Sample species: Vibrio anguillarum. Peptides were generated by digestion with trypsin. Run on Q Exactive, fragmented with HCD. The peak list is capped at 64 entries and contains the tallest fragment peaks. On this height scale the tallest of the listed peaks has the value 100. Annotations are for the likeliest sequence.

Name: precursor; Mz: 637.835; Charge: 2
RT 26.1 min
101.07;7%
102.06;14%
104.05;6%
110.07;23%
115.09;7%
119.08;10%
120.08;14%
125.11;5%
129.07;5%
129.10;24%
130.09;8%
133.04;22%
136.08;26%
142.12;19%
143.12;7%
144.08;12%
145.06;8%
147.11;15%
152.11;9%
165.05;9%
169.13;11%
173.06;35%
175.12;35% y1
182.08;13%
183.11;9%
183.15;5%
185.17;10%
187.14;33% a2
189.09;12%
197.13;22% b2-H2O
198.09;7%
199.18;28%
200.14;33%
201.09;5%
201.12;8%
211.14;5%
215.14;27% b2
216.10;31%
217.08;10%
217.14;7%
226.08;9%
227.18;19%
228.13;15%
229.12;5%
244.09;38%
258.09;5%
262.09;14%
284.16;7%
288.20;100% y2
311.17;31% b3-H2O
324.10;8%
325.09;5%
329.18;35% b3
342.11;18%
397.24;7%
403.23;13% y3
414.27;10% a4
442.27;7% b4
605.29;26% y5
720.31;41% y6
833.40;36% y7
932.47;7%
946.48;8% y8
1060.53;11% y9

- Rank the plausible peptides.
    LTNLLDSDDIR: secure

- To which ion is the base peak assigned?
  Identity of m/z 288.20: y2 - the last 2 residues (IR), charge 1+.

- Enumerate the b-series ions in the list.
  b2, b3 and b4.